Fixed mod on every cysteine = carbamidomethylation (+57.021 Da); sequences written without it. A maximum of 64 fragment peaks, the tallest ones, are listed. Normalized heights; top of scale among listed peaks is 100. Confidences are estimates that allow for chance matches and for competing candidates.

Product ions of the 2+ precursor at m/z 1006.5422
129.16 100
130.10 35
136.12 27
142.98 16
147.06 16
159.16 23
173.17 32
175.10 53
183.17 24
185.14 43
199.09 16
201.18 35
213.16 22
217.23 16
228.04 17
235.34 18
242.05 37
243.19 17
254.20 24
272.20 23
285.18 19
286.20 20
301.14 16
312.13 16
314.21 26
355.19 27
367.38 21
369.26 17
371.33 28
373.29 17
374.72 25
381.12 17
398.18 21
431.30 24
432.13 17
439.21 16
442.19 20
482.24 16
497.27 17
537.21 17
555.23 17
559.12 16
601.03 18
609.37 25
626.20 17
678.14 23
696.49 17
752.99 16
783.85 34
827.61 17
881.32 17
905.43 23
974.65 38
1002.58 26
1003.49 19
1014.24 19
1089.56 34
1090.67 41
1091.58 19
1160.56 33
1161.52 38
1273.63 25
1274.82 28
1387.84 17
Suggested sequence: QLLEAALLASGNDAANTLAR
Conf.: 90%
Modifications: none
Elemental formula: C85H146N26O30
Precursor error: +0.0 ppm
Matched intensity: 22%
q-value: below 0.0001
Source protein: D-alanyl-D-alanine carboxypeptidase (MSMEG_2433, A0QV35)
Residues: 120-139
Species: Mycolicibacterium smegmatis
Measured neutral mass: 2011.070 Da
Order taken from the database: Q1-L2, E4-A5, G11-A19
Interpreted peaks:
ion	m/z
y1	175.10
b2	242.05
y11	1089.56
y12	1160.56
b3	355.19
y10	1002.58
y13	1273.63
b6-NH3	609.37
y10 iso1	1003.49
b6	626.20
b5-H2O	537.21
b5	555.23
y2-H2O	228.04

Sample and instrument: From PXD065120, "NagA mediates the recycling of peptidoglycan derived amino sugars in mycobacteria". Sample from Mycolicibacterium smegmatis. Experimental condition: material: whole cells; medium: Middlebrook 7H9; time: mid-exponential phase (OD600 0.8); genotype: wild type. Digestion was done with trypsin. Data acquired on Orbitrap Fusion. Fragment masses are of low resolution, good to about 0.5 m/z.